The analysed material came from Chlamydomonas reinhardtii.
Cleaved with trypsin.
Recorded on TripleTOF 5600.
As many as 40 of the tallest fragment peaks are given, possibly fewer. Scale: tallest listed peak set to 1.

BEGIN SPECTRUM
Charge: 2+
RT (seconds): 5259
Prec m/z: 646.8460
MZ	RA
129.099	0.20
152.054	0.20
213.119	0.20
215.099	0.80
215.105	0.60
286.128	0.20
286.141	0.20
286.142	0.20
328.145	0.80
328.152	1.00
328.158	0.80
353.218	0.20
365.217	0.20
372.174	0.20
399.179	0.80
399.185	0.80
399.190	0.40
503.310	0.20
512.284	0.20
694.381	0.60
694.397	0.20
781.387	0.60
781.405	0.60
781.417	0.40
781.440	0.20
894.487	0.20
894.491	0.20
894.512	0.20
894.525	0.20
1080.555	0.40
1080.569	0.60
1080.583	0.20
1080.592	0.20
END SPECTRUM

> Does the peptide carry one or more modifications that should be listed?
Yes - acetylation on the N-terminus.

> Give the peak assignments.
365.217 → y3
694.381 → y6
781.405 → y7
894.491 → y8
1080.555 → y10
328.152 → b3
399.185 → b4
286.141 → int. VDA

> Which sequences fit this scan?
[+42.0106]-AVDALSSELAFK
Estimated confidence: 99%
Could also be: n/a

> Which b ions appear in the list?
b3 and b4.

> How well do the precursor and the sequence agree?
Using the theoretical m/z of 646.8403, one obtains an error of +8.9 ppm.

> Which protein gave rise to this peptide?
Vacuolar proton pump subunit B (CHLRE_02g076350v5, A8IA45), residues 2 to 13.

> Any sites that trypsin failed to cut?
No.